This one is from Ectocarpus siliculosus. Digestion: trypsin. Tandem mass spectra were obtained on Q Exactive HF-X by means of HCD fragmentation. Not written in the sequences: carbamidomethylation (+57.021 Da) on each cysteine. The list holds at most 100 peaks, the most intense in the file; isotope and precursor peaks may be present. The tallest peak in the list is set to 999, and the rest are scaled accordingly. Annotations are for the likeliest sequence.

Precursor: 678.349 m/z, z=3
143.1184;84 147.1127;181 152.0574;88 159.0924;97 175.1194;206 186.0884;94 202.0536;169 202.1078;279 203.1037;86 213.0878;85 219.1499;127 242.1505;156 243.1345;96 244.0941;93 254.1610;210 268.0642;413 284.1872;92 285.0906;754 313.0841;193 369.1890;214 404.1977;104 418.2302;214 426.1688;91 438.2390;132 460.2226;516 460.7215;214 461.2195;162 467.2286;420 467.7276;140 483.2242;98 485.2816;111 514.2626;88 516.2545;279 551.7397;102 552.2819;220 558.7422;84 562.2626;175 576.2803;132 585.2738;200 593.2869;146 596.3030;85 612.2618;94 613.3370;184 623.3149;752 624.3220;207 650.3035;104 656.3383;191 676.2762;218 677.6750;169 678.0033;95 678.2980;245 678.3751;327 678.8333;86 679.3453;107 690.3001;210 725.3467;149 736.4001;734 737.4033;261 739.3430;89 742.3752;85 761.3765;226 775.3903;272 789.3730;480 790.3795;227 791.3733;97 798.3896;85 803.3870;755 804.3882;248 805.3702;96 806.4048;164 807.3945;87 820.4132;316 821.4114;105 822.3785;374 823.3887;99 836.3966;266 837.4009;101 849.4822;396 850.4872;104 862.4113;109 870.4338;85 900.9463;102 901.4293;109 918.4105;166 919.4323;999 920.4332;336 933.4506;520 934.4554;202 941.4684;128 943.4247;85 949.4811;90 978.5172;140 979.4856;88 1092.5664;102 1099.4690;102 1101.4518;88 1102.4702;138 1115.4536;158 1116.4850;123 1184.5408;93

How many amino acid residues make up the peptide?
Residue count: 19.

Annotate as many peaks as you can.
147.1127 is y1 +K | 438.2390 is y4 +SGF | 552.2819 is y5 +N | 623.3149 is y6 +A | 736.4001 is y7 +I | 849.4822 is y8 +L | 978.5172 is y9 +E | 1092.5664 is y10 +N | 242.1505 is b2 +LQ | 514.2626 is b5 +GTN | 613.3370 is b6 +V | 742.3752 is b7 +E | 870.4338 is b8 +Q | 941.4684 is b9 +A | 1184.5408 is b11 +NE | 596.3030 is b6-NH3 | 725.3467 is b7-NH3 | 624.3220 is y6 isotope | 737.4033 is y7 isotope | 850.4872 is y8 isotope

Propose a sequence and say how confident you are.
1. LQGTNVEQANELIANSGFK (99%)

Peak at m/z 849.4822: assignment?
You are looking at y8 at m/z 849.4822, which corresponds to the last 8 residues (LIANSGFK), charge 1+.

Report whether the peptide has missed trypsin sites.
No missed cleavages.

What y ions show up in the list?
y1, y4, y5, y6, y7, y8, y9 and y10.